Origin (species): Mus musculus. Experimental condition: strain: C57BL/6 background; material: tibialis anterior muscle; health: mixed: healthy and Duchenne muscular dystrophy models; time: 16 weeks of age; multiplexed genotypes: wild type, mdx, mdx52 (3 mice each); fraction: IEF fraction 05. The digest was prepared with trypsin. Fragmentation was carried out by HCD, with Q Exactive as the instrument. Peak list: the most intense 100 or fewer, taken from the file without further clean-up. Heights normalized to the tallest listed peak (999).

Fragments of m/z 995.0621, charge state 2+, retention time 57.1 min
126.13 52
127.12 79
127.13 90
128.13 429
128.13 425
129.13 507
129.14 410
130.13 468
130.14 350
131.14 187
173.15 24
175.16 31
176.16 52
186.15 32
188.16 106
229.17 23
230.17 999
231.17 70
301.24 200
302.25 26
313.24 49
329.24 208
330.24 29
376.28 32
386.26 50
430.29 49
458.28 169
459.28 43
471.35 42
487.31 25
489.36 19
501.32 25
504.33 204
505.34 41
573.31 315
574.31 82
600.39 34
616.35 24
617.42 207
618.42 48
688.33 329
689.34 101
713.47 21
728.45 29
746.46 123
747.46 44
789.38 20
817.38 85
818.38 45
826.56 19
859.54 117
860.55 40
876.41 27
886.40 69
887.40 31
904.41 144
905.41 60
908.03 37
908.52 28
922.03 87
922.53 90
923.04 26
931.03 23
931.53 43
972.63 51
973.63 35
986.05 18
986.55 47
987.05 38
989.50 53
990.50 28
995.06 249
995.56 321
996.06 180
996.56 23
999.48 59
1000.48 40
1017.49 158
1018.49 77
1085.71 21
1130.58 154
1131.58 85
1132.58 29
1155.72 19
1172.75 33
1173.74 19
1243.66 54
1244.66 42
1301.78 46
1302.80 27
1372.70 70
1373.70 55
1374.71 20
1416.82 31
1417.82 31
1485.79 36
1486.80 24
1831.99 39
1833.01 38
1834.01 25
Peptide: (+229.16)-VEDDESLLLELK(+229.16)Q (very high)
PTMs: a TMT 6/10/11-plex tag on the N-terminus and a TMT 6/10/11-plex tag on K12
Precursor mass error: +0.7 ppm
Share of listed intensity explained: 93%
From protein: Caveolae-associated protein 4 (Cavin4, A2AMM0)
Cleavage: one end was not made by the enzyme
Fragment matches:
y2 504.33
y3 617.42
y4 746.46
y5 859.54
y6 972.63
y7 1085.71
y8 1172.75
y9 1301.78
y10 1416.82
b1 329.24
b2 458.28
b3 573.31
b4 688.33
b5 817.38
b6 904.41
b7 1017.49
b8 1130.58
b9 1243.66
b10 1372.70
b11 1485.79
b12 2+ 922.03
y2-NH3 487.31
y3-NH3 600.39
y4-H2O 728.45
y8-NH3 1155.72
b6-H2O 886.40
b7-H2O 999.48
a1 301.24
a2 430.29
a5 789.38
a6 876.41
a7 989.50
prec-H2O 2+ 986.05
prec-NH3 2+ 986.55
prec 2+ 995.06
int(LK(+229.16)) 471.35
int(LELK(+229.16)) 713.47
tag ion 230.17
tag reporter 126.13
tag reporter 127.12
tag reporter 127.13
tag reporter 128.13
tag reporter 128.13
tag reporter 129.13
tag reporter 129.14
tag reporter 130.13
tag reporter 130.14
tag reporter 131.14
tag ion iso1 231.17
a1 iso1 302.25
b1 iso1 330.24
b2 iso1 459.28
y2 iso1 505.34
b3 iso1 574.31
y3 iso1 618.42
b4 iso1 689.34
y4 iso1 747.46
b5 iso1 818.38
y5 iso1 860.55
b6-H2O iso1 887.40
b6 iso1 905.41
b12 2+ iso1 922.53
b12 2+ iso2 923.04
y6 iso1 973.63
prec-NH3 2+ iso1 987.05
a7 iso1 990.50
prec 2+ iso1 995.56
prec 2+ iso2 996.06
prec 2+ iso3 996.56
b7-H2O iso1 1000.48
b7 iso1 1018.49
b8 iso1 1131.58
b8 iso2 1132.58
y8 iso1 1173.74
b9 iso1 1244.66
y9 iso1 1302.80
b10 iso1 1373.70
b10 iso2 1374.71
y10 iso1 1417.82
b11 iso1 1486.80